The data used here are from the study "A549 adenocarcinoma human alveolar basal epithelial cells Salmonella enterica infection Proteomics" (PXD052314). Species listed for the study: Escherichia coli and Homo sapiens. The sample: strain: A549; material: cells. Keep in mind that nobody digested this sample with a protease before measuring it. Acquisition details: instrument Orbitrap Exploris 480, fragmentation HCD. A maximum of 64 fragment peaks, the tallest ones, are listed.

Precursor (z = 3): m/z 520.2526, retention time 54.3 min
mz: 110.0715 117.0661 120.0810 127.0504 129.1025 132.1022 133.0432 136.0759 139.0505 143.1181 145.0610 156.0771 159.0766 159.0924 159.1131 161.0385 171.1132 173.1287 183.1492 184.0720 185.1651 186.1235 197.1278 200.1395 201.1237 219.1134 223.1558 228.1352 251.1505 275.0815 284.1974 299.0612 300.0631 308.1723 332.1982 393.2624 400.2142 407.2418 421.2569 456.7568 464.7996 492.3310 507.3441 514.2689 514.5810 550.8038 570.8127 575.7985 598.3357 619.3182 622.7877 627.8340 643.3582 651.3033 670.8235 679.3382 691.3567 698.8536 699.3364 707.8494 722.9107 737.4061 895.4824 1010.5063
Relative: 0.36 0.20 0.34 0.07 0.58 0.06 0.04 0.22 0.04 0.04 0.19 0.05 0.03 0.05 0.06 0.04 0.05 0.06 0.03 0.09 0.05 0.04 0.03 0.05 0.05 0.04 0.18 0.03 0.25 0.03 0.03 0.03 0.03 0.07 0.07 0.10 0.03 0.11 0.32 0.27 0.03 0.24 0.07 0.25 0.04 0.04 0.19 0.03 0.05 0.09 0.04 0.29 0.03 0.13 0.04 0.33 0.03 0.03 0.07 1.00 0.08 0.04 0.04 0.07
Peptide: GSGCNLDSARFRYL (99%)
Calculated mass: 1557.7358 Da
Cleavages seen: 8 of 13
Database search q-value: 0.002
Residues the ladder does not order: G1-S2, S8-R10, F11-Y13
Assignments:
- y1, 132.10
- y4, 598.34
- y7++, 456.76
- y8++, 514.27
- y9++, 570.81
- y10++, 627.83
- y11++, 679.34
- y12++, 707.85
- b2, 145.06
- y5-NH3, 737.41
- y7-NH3, 895.48
- y8-NH3, 1010.51
- y10-NH3++, 619.32
- y11-NH3++, 670.82
- y12-NH3++, 699.34
- b2-H2O, 127.05
- b3-H2O, 184.07
- a2, 117.07
- precursor-NH3+++, 514.58
- int. GC-CO, 133.04
- int. SA, 159.08
- int. GC, 161.04
- int. NL-CO, 200.14
- int. NL, 228.14
- int. GCN, 275.08
- imm. F, 120.08
- imm. Y, 136.08